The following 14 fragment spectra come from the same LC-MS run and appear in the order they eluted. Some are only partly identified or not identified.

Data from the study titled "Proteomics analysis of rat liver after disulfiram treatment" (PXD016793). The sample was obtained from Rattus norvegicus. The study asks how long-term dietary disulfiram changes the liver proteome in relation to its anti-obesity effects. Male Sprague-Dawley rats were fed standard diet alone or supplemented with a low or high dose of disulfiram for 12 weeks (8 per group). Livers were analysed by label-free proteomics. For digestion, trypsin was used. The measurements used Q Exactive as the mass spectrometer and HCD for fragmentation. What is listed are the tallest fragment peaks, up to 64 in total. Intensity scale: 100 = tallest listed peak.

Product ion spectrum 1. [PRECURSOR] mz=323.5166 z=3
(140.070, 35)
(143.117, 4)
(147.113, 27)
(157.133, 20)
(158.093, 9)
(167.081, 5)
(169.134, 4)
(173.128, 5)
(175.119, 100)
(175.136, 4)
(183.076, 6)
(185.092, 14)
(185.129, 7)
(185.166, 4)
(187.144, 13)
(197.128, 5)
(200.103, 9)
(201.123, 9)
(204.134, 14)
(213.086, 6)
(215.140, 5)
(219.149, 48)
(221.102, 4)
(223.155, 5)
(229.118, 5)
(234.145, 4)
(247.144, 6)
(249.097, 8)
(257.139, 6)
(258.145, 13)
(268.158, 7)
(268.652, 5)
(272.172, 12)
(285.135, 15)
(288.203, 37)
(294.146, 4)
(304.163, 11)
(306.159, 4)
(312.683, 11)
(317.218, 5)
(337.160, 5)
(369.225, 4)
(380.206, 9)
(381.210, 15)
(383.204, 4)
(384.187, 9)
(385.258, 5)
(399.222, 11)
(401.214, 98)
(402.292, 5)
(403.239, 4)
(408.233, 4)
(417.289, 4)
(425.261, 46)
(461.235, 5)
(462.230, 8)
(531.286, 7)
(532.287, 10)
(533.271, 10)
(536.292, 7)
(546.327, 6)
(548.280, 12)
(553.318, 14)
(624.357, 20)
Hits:
  ETLAQHIR isolated at M+1: 99%
What each peak is: 175.12 y(1) +R, 288.20 y(2) +I, 425.26 y(3) +H, 553.32 y(4) +Q, 624.36 y(5) +A, 312.68 y(5)++, 369.23 y(6)++ +L, 158.09 y(1)-NH3, 408.23 y(3)-NH3, 536.29 y(4)-NH3, 268.65 y(4)-NH3++, 213.09 b(2)-H2O, 337.16 internal AQH

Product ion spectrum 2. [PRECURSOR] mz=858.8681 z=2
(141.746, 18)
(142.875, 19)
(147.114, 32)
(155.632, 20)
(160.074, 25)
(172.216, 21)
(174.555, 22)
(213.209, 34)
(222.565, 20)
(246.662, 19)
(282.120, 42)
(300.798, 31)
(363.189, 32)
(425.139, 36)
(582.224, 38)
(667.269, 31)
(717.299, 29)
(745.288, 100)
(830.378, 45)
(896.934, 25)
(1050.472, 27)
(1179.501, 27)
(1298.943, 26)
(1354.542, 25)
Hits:
  GDHDLEHC[+57.0215]QYVSEK: 90%
What each peak is: 147.11 y(1) +K, 363.19 y(3) +SE, 1050.47 y(8), 1179.50 y(9) +E, 425.14 b(4), 667.27 b(6) +LE, 1354.54 b(11), 282.12 a(3)

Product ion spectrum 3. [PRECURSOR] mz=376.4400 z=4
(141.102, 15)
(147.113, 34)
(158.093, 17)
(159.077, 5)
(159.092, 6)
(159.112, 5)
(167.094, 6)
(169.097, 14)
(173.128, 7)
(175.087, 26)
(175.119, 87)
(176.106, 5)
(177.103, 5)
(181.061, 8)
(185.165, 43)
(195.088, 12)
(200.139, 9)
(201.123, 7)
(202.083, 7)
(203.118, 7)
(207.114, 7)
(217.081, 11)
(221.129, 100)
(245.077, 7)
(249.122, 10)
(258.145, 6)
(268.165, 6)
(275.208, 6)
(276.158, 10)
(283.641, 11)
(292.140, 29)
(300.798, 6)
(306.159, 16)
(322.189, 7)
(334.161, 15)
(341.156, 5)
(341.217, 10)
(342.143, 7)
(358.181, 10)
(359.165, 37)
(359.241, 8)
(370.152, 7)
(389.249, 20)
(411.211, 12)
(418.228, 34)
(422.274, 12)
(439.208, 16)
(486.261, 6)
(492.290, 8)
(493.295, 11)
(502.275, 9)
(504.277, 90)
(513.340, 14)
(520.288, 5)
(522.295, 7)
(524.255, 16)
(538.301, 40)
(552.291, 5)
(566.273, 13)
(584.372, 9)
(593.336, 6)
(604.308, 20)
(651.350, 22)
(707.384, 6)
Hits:
  PGHFLDENGNFKK: 90%
What each peak is: 147.11 y(1) +K, 275.21 y(2) +K, 422.27 y(3) +F, 593.34 y(5) +GN, 707.38 y(6) +N, 292.14 b(3) +PGH, 439.21 b(4) +F, 552.29 b(5) +L, 334.16 b(6)++ +D, 524.26 y(9)-NH3++, 411.21 a(4)

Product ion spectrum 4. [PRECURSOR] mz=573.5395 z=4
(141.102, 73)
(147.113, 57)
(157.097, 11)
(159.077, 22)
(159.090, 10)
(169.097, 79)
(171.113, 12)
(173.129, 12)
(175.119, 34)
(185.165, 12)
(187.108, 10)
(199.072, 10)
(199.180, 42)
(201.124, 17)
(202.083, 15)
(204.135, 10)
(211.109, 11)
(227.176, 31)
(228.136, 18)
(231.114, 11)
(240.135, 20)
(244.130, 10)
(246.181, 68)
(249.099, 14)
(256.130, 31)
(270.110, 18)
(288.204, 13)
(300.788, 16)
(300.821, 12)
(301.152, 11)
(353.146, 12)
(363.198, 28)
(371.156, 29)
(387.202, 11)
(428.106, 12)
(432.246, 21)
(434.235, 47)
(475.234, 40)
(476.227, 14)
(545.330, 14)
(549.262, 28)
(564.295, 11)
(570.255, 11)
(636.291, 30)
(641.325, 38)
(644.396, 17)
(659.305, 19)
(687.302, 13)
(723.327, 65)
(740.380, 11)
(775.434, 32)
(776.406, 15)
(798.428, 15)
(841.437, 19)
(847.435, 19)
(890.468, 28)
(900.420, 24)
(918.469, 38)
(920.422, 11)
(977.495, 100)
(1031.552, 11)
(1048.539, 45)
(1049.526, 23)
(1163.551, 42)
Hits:
  ASEATQAVLEKPETLSSDASTR: 90%
What each peak is: 175.12 y(1) +R, 363.20 y(3) +ST, 434.24 y(4) +A, 549.26 y(5) +D, 636.29 y(6) +S, 723.33 y(7) +S, 1163.55 y(11), 159.08 b(2) +AS, 659.31 b(7), 920.42 y(9)-NH3, 270.11 b(3)-H2O, 570.26 b(6)-H2O, 776.41 b(15)-NH3++, 301.15 internal ATQ

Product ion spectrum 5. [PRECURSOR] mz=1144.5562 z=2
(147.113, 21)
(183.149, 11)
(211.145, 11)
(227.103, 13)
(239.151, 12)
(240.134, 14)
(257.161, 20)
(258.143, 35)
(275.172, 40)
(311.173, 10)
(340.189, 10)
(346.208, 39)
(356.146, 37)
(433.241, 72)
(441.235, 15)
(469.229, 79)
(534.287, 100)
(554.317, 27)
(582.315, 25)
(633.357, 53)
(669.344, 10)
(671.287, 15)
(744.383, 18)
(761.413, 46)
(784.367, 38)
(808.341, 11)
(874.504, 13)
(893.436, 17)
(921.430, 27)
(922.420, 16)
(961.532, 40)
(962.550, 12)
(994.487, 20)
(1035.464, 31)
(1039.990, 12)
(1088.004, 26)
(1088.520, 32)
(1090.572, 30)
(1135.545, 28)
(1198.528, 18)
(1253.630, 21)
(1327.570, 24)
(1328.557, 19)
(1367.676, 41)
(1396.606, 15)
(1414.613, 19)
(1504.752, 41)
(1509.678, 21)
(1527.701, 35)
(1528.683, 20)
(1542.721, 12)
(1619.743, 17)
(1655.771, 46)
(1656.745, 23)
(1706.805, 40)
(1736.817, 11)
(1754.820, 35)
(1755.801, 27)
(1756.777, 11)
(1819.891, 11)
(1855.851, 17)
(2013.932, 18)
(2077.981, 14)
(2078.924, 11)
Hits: no confident match

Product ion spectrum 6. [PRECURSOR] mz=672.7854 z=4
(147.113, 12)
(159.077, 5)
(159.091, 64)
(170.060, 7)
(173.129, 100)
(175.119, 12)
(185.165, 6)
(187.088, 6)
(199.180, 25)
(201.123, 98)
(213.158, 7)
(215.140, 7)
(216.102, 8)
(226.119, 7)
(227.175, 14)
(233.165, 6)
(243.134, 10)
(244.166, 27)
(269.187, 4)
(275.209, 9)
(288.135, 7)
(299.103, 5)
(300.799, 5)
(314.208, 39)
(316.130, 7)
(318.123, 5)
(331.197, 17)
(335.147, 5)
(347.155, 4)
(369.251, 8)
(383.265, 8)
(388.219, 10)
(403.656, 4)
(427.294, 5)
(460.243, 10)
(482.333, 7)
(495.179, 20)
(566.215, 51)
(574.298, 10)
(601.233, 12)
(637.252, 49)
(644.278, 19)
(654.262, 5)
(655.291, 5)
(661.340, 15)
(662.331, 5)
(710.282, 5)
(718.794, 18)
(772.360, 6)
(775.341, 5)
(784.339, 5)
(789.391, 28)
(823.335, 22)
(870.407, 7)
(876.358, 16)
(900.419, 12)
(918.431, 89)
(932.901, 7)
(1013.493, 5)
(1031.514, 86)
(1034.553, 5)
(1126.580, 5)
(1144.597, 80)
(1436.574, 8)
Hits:
  WEPQFNHHEQSSEDIWAAC[+57.0215]C[+57.0215]R isolated at M+1: 90%
What each peak is: 175.12 y(1) +R, 335.15 y(2) +C[+57.0215], 495.18 y(3) +C[+57.0215], 566.22 y(4) +A, 637.25 y(5) +A, 823.34 y(6) +W, 316.13 b(2) +WE, 876.36 b(14)++, 932.90 b(15)++ +I, 318.12 y(2)-NH3, 403.66 y(6)-NH3++, 784.34 b(6)-H2O, 288.14 a(2), 159.09 immonium W

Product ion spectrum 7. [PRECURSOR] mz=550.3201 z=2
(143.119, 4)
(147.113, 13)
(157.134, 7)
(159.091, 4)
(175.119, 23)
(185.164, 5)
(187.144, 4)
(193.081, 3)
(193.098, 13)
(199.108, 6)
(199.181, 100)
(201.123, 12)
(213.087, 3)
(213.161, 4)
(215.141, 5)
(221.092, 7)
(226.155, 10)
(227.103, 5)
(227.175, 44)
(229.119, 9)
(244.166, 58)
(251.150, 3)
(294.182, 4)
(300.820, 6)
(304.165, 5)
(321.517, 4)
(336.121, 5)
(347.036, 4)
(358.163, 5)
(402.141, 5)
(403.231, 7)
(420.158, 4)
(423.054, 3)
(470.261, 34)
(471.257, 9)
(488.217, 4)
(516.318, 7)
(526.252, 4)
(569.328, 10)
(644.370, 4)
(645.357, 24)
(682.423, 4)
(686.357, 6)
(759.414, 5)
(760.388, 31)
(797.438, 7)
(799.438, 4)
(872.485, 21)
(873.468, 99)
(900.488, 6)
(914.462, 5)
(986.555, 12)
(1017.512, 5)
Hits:
  IILDELVQ[+0.9840]R: 99%
What each peak is: 175.12 y(1) +R, 304.17 y(2) +Q[+0.9840], 403.23 y(3) +V, 516.32 y(4) +L, 645.36 y(5) +E, 760.39 y(6) +D, 873.47 y(7) +L, 986.56 y(8) +I, 227.18 b(2) +II, 199.18 a(2), 185.16 internal LV-CO, 201.12 internal LD-CO, 213.16 internal LV, 229.12 internal LD, 358.16 internal LDE

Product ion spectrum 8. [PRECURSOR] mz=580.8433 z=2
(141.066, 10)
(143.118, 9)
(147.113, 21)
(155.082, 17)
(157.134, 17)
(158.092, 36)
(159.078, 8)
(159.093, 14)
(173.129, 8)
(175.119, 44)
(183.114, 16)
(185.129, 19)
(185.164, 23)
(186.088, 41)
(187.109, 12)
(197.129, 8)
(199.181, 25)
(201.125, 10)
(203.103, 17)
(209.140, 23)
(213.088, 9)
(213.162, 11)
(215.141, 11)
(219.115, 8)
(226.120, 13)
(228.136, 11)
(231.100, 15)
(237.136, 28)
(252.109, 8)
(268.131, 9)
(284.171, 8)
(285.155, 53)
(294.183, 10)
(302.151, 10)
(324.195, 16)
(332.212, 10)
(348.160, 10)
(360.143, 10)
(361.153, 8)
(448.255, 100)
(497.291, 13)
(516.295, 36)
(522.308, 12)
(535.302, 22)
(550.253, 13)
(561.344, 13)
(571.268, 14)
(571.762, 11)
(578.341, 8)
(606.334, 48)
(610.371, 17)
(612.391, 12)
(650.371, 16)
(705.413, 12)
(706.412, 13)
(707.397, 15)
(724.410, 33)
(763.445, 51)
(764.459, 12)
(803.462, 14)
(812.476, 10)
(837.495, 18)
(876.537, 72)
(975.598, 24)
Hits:
  NAVIIQSFIR: 90%
What each peak is: 175.12 y(1) +R, 522.31 y(4) +SFI, 650.37 y(5) +Q, 763.45 y(6) +I, 876.54 y(7) +I, 975.60 y(8) +V, 186.09 b(2) +NA, 285.16 b(3) +V, 268.13 b(3)-NH3, 158.09 a(2)

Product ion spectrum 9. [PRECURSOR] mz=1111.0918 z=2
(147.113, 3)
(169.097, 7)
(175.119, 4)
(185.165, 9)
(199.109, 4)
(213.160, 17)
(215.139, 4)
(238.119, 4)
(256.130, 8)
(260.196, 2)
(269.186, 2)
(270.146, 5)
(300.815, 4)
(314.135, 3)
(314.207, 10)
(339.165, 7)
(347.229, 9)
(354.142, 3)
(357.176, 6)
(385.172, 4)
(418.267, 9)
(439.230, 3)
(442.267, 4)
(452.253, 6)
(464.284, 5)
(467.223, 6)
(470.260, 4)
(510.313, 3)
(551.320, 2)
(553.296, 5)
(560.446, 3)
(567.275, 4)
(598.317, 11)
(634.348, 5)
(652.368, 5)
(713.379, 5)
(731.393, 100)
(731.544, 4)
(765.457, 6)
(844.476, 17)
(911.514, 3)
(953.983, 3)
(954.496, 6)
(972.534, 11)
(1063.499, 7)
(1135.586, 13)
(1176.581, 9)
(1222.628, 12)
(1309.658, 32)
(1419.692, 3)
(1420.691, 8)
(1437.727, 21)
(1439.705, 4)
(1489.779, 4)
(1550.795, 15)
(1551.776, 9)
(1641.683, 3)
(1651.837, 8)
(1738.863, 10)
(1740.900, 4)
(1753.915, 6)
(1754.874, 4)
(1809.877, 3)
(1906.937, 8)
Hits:
  VLTPASTLQSSYQIPSEASIK isolated at M+1: 99%
What each peak is: 147.11 y(1) +K, 260.20 y(2) +I, 347.23 y(3) +S, 418.27 y(4) +A, 634.35 y(6) +SE, 731.39 y(7) +P, 844.48 y(8) +I, 972.53 y(9) +Q, 1135.59 y(10) +Y, 1222.63 y(11) +S, 1309.66 y(12) +S, 1437.73 y(13) +Q, 1550.80 y(14) +L, 1651.84 y(15) +T, 1738.86 y(16) +S, 953.98 y(18)++ +PA, 213.16 b(2) +VL, 314.21 b(3) +T, 911.51 b(9), 1489.78 b(14), 713.38 y(7)-H2O, 1419.69 y(13)-H2O, 1420.69 y(13)-NH3, 464.28 b(5)-H2O, 551.32 b(6)-H2O, 652.37 b(7)-H2O, 765.46 b(8)-H2O, 185.17 a(2), 169.10 internal PA, 199.11 internal TP, 215.14 internal LT, 238.12 internal PAS-H2O, 256.13 internal PAS, 270.15 internal TPA, 314.14 internal PSE, 357.18 internal TPAS, 385.17 internal PSEA, 470.26 internal PASTL, 598.32 internal PASTLQ

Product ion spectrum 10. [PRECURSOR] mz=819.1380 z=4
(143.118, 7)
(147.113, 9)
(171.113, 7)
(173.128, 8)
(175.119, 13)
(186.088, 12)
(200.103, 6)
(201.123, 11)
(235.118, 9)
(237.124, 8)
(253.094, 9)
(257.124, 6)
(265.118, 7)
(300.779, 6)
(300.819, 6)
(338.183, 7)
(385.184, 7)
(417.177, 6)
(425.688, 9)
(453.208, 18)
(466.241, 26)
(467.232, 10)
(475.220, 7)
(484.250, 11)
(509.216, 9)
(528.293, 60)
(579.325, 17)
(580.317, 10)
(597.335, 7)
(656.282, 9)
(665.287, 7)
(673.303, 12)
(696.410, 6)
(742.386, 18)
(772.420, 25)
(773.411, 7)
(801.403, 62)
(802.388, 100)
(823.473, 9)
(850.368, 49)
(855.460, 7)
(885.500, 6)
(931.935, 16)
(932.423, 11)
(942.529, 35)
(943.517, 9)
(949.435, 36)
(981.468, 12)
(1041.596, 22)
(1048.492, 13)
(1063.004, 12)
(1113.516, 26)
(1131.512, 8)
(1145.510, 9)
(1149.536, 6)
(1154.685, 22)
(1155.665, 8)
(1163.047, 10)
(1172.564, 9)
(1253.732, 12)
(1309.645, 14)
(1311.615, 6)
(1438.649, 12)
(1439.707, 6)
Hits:
  SLHDPDGQVVTYVSEAHEHD[-18.0106]GYLYLGSFR: 80%
  anything else: 20%
What each peak is: 175.12 y(1) +R, 466.24 y(4) +GSF, 579.33 y(5) +L, 742.39 y(6) +Y, 855.46 y(7) +L, 1172.56 y(10) +D[-18.0106]GY, 1309.65 y(11) +H, 931.94 y(16)++, 981.47 y(17)++ +V, 1063.00 y(18)++ +Y, 1113.52 y(19)++ +T, 1163.05 y(20)++ +V, 201.12 b(2) +SL, 338.18 b(3) +H, 453.21 b(4) +D, 665.29 b(6) +PD, 850.37 b(8) +GQ, 425.69 b(8)++, 949.44 b(9) +V, 475.22 b(9)++, 1048.49 b(10) +V, 1149.54 b(11) +T, 417.18 b(8)-NH3++, 932.42 b(9)-NH3, 173.13 a(2)

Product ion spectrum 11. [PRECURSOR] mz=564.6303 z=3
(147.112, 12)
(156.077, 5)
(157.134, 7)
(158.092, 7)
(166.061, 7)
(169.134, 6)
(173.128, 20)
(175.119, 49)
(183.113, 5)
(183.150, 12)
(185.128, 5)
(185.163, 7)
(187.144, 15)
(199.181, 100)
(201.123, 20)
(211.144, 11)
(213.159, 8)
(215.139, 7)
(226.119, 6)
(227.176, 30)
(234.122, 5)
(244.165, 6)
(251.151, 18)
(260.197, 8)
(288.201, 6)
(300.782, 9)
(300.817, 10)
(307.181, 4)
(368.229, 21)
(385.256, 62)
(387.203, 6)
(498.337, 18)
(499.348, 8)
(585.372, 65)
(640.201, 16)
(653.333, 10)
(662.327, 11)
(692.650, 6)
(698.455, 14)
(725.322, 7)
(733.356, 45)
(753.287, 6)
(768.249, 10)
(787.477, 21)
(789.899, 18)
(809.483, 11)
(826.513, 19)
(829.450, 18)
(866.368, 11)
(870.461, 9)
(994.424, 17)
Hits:
  ILC[+57.0215]GEGVDQLSLPLR with a sodium ion in place of a proton (+21.982 Da) (unlocalised): 90%
What each peak is: 175.12 y(1) +R, 288.20 y(2) +L, 385.26 y(3) +P, 498.34 y(4) +L, 585.37 y(5) +S, 698.46 y(6) +L, 826.51 y(7) +Q, 653.33 y(12)++, 733.36 y(13)++ +C[+57.0215], 789.90 y(14)++ +L, 227.18 b(2) +IL, 387.20 b(3) +C[+57.0215], 866.37 b(8), 994.42 b(9) +Q, 158.09 y(1)-NH3, 368.23 y(3)-NH3, 809.48 y(7)-NH3, 199.18 a(2), 173.13 internal LS-CO, 183.11 internal LS-H2O, 183.15 internal LP-CO, 201.12 internal LS, 211.14 internal LP

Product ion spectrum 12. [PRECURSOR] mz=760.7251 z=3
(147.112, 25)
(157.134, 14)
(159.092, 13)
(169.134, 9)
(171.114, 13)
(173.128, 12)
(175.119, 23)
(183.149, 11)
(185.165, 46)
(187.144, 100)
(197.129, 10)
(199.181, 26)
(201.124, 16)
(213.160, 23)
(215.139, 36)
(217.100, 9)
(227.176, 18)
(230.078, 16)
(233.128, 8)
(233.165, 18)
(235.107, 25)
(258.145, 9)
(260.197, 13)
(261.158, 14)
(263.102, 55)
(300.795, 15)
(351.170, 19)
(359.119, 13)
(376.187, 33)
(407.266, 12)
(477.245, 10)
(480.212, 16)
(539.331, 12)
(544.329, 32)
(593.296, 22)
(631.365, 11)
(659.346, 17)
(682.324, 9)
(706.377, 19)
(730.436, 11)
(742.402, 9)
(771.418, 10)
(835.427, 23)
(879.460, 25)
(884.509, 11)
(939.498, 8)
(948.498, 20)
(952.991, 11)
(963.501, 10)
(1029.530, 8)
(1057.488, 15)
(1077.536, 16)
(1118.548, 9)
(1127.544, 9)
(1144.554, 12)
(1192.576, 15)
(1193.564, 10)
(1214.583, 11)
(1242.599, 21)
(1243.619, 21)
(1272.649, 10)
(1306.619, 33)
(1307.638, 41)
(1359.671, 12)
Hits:
  FELFPTSVSKDELQN[+0.9840]HFIK: 85%
  anything else: 15%
What each peak is: 147.11 y(1) +K, 260.20 y(2) +I, 407.27 y(3) +F, 544.33 y(4) +H, 659.35 y(5) +N[+0.9840], 1029.53 y(8) +ELQ, 1144.55 y(9) +D, 1272.65 y(10) +K, 1359.67 y(11) +S, 1127.54 y(9)-NH3, 682.32 b(12)-NH3++

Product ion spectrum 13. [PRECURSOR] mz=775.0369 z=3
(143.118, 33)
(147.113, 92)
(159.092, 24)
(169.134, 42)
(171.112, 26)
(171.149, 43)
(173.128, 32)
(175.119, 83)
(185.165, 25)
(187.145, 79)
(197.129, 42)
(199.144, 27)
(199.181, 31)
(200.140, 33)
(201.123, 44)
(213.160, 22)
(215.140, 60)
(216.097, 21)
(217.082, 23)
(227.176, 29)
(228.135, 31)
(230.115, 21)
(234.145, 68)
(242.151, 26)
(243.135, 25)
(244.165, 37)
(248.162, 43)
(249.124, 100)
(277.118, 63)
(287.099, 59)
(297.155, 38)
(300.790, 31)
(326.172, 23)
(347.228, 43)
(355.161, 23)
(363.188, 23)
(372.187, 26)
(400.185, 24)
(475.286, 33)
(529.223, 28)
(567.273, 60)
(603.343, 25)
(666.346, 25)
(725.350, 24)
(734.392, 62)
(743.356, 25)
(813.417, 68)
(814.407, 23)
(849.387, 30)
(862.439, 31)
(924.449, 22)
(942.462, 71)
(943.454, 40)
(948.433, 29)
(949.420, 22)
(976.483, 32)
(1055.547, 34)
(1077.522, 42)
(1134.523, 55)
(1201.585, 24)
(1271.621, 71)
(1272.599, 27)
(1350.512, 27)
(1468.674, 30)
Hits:
  GN[+0.9840]NIEITLGSDMTNQMQQLSK: 55%
  GNN[+0.9840]IEITLGSDMTNQMQQLSK: 40%
What each peak is, taking the likeliest candidate: 147.11 y(1) +K, 234.15 y(2) +S, 347.23 y(3) +L, 475.29 y(4) +Q, 603.34 y(5) +Q, 734.39 y(6) +M, 862.44 y(7) +Q, 976.48 y(8) +N, 1077.52 y(9) +T, 287.10 b(3) +GN[+0.9840]N, 400.19 b(4) +I, 529.22 b(5) +E, 743.36 b(7) +IT, 725.35 b(7)-H2O, 372.19 a(4)

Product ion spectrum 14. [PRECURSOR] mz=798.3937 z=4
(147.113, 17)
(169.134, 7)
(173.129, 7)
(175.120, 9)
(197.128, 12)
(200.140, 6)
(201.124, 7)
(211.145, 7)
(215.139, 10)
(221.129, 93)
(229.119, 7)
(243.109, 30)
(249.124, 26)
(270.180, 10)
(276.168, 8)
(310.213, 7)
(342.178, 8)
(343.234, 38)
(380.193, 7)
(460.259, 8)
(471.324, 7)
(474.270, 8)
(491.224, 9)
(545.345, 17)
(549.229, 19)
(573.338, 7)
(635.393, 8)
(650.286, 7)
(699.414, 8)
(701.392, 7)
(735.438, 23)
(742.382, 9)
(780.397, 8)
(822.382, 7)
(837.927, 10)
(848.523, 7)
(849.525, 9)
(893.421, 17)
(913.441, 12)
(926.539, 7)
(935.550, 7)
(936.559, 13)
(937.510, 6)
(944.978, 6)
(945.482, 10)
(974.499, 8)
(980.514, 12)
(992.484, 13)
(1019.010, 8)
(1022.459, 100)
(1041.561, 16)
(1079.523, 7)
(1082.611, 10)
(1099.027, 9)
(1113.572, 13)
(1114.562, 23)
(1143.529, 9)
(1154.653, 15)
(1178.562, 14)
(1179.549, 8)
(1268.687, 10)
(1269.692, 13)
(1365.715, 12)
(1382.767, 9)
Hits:
  KLFC[+57.0215]SADAVC[+57.0215]FDVDSTVIREEGIDELAK isolated at M+3: 60%
  anything else: 40%
What each peak is: 147.11 y(1) +K, 837.93 y(15)++, 944.98 y(17)++ +DV, 822.38 b(7), 893.42 b(8) +A, 992.48 b(9) +V, 200.14 y(2)-H2O, 201.12 y(2)-NH3, 945.48 y(17)++ 13C